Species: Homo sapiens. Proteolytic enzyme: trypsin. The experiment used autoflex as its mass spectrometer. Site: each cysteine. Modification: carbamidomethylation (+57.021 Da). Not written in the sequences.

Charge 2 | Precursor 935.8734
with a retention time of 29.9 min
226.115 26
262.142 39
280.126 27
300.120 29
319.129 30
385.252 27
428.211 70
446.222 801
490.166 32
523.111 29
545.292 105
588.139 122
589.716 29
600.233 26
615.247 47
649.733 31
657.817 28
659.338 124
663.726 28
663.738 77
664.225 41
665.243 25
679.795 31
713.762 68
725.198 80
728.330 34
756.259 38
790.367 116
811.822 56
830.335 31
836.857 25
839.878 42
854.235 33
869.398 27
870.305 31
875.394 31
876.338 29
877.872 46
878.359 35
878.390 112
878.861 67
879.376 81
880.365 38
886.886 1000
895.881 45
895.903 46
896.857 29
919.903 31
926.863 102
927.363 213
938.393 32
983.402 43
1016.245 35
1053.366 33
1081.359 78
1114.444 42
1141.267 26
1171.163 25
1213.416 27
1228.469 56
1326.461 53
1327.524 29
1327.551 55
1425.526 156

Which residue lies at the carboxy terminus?
Lysine, written K.

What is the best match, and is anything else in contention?
- [-17.0265]-QHS[+79.9663]GDHENLMNVPSDK [99%]

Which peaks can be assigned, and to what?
[(262.142, "y2 +DK"), (446.222, "y4 +PS"), (545.292, "y5 +V"), (659.338, "y6 +N"), (790.367, "y7 +M"), (728.330, "y13²⁺"), (811.822, "y14²⁺ +S[+79.9663]"), (880.365, "y15²⁺ +H"), (588.139, "b5"), (725.198, "b6 +H"), (854.235, "b7 +E"), (1081.359, "b9 +NL"), (1326.461, "b11 +MN"), (663.738, "b11²⁺"), (1425.526, "b12 +V"), (428.211, "y4-H2O"), (490.166, "b5-H3PO4"), (756.259, "b7-H3PO4"), (870.305, "b8-H3PO4"), (983.402, "b9-H3PO4"), (1114.444, "b10-H3PO4"), (1228.469, "b11-H3PO4"), (1327.551, "b12-H3PO4"), (886.886, "parent-H3PO4²⁺"), (926.863, "parent-H2O²⁺"), (927.363, "parent-NH3²⁺"), (300.120, "int(PSD)")]